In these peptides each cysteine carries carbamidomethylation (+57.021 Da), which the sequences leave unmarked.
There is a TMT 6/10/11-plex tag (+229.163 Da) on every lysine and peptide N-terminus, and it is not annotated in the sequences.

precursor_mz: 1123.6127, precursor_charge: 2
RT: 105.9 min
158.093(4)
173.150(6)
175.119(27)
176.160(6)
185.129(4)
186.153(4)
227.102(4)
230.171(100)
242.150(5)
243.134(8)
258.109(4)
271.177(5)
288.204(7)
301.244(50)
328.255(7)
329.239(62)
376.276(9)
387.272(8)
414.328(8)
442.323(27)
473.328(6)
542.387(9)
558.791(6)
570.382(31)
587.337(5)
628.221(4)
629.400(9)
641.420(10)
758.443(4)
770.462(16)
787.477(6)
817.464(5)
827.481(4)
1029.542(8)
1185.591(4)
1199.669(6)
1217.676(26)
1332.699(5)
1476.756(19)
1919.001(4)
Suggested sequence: VIQAEGSDSSTLAEIEVLR - 0.99
Calculated monoisotopic mass: 2245.2004 Da | Backbone bonds with an ion: 13 of 18 | Taxon: Mus musculus | Neutral mass: 2245.211 Da | Order taken from the database: S9-A13, I15-E16
Peak annotations:
* 158.09 = y1-NH3
* 175.12 = y1
* 185.13 = internal LA
* 230.17 = whole tag
* 242.15 = internal IQ
* 243.13 = internal EI
* 258.11 = internal AEG
* 271.18 = y2-NH3
* 288.20 = y2
* 301.24 = a1
* 329.24 = b1
* 387.27 = y3
* 414.33 = a2
* 442.32 = b2
* 542.39 = a3
* 570.38 = b3
* 629.40 = y5
* 641.42 = b4
* 758.44 = y6
* 770.46 = b5
* 827.48 = b6
* 1029.54 = b8
* 1185.59 = b10-H2O
* 1199.67 = y11-H2O
* 1217.68 = y11
* 1332.70 = y12
* 1476.76 = y14

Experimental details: This one is from Mus musculus. Sample conditions: material: spinal cord, Triton X-100 insoluble fraction; extract: 0.5% Triton X-100 insoluble fraction. Enzyme used for proteolysis: trypsin. These spectra were measured on Orbitrap Fusion Lumos.